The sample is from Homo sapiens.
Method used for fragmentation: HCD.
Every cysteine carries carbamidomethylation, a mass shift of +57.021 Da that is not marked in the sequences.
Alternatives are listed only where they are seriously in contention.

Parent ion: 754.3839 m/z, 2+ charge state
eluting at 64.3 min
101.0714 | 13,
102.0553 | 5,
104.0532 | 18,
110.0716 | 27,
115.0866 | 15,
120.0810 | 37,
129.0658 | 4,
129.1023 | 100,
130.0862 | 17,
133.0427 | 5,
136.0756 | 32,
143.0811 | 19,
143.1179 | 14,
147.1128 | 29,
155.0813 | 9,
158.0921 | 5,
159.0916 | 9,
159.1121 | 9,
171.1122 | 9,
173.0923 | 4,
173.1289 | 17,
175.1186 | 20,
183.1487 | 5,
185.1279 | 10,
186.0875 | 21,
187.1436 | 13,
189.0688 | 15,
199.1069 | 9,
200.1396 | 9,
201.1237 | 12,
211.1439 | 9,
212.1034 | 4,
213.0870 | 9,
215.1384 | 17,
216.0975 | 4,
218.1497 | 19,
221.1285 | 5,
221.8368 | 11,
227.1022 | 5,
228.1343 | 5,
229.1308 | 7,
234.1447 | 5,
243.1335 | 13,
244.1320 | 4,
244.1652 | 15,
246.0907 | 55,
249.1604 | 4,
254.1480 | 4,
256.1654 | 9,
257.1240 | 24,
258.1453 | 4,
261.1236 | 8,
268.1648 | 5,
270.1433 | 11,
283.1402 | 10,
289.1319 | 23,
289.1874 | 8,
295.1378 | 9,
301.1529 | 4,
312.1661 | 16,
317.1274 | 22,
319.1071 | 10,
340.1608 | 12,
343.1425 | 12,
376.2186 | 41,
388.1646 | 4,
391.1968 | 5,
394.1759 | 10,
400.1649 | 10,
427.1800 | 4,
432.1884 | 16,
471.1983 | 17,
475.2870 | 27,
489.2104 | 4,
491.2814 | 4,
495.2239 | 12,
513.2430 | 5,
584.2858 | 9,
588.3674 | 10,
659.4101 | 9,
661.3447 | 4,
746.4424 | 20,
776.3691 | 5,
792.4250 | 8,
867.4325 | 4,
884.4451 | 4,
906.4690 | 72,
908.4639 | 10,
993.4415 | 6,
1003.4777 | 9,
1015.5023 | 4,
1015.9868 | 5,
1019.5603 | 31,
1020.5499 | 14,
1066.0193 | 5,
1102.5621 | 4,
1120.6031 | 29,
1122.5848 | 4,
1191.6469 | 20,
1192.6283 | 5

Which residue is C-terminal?
Lysine, K.

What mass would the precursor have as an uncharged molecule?
Take the m/z, subtract 1.00728, multiply what remains by 2, and you get 1506.753 Da.

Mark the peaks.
[(104.0532, "Imm-M"), (129.1023, "y1-H2O"), (130.0862, "y1-NH3"), (133.0427, "Imm-C(cam)"), (147.1128, "y1"), (186.0875, "int. GGA"), (189.0688, "b2"), (200.1396, "y2-H2O"), (201.1237, "y2-NH3"), (218.1497, "y2"), (246.0907, "b3"), (257.1240, "int. GGAA"), (258.1453, "int. VSA"), (289.1319, "a4"), (289.1874, "y3"), (301.1529, "int. GAAT"), (317.1274, "b4"), (319.1071, "int. CSA"), (376.2186, "y4"), (388.1646, "b5"), (432.1884, "int. ICSA"), (471.1983, "b6-H2O"), (475.2870, "y5"), (489.2104, "b6"), (584.2858, "b7-H2O"), (588.3674, "y6"), (659.4101, "y7"), (746.4424, "y8"), (906.4690, "y9"), (1019.5603, "y10"), (1120.6031, "y11"), (1191.6469, "y12")]

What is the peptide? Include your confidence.
#1 MGGAATICSAIVSAAK	99%

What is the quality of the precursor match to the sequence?
Error -0.1 ppm vs. calculated m/z 754.3840.

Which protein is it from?
Cytosol aminopeptidase (LAP3, P28838), residues 306 to 321.